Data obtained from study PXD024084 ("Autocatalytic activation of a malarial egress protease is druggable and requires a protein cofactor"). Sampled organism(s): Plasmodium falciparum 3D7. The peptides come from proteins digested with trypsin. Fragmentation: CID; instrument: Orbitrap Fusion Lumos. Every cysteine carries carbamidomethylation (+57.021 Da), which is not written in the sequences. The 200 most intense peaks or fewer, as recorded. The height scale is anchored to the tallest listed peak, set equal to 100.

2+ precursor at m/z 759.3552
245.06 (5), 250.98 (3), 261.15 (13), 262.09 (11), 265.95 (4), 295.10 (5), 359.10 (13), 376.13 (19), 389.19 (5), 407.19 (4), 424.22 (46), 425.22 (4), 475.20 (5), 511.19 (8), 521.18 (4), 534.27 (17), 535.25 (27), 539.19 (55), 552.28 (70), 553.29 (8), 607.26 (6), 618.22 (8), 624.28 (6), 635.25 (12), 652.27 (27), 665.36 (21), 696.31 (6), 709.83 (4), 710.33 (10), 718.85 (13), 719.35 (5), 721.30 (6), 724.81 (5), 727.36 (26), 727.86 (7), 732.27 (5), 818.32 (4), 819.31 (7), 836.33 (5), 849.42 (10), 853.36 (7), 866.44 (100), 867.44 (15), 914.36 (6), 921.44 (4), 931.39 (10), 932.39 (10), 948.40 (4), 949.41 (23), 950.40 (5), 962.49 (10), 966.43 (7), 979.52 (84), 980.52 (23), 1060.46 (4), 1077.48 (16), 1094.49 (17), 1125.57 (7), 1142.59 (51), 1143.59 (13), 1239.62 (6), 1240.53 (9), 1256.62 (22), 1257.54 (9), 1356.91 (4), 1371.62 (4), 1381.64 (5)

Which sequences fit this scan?
M[+15.9949]NNYLNSIQYNK
Assignment confidence: 0.99

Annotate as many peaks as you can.
866.44: y_7
979.52: y_8
552.28: y_4
539.19: b_4
1142.59: y_9
424.22: y_3
652.27: b_5
535.25: y_4-NH3
727.36: precursor-CH4SO(2+)
980.52: y_8+i
949.41: b_8-NH3
1256.62: y_10
665.36: y_5
376.13: b_3
534.27: y_4-H2O
1094.49: b_9
1077.48: b_9-NH3
867.44: y_7+i
261.15: y_2
359.10: b_3-NH3
1143.59: y_9+i
635.25: b_5-NH3
262.09: b_2
962.49: y_8-NH3
849.42: y_7-NH3
1240.53: b_10-NH3
511.19: a_4
553.29: y_4+i
966.43: b_8
727.86: precursor-CH4SO(2+)+i
853.36: b_7
624.28: a_5
1239.62: y_10-NH3
836.33: b_7-NH3
245.06: b_2-NH3
521.18: b_4-H2O
407.19: y_3-NH3

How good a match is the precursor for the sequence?
Calculated m/z: 759.3563; error: -1.4 ppm.

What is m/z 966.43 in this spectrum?
m/z: 966.43 | Ion: b_8 | Description: the first 8 residues (MNNYLNSI), charge 1+

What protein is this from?
Merozoite surface protein MSA180 (PF3D7_1014100, Q8IJQ4), residues 1131 to 1142.